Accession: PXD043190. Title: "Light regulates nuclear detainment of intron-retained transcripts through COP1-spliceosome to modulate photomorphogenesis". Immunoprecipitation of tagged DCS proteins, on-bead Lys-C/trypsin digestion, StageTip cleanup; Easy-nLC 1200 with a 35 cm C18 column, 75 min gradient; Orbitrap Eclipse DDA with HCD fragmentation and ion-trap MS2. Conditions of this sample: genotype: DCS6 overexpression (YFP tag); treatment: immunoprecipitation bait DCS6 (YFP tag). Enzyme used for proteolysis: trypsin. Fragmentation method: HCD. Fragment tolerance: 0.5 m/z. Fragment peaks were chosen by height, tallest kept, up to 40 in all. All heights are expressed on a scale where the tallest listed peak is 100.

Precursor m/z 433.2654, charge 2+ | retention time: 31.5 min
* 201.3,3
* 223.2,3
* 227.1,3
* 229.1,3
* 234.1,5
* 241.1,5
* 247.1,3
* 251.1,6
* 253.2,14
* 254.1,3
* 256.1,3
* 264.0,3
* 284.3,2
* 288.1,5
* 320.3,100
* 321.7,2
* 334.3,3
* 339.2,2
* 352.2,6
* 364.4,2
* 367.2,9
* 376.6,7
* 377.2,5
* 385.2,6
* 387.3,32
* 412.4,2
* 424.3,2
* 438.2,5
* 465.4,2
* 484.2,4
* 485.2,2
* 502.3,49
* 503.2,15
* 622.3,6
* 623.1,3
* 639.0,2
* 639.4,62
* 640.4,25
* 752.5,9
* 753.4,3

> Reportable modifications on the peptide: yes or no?
No modifications to list.

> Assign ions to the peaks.
288.1 [y2], 387.3 [y3], 502.3 [y4], 639.4 [y5], 320.3 [y5^2], 752.5 [y6], 227.1 [b2], 364.4 [b3], 484.2 [y4-H2O], 622.3 [y5-NH3], 503.2 [y4 iso1], 640.4 [y5 iso1], 753.4 [y6 iso1]

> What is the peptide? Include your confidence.
IIHDVLR - high

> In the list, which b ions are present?
b2 and b3.

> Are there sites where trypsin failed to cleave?
There are none.

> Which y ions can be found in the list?
y2, y3, y4, y5 and y6.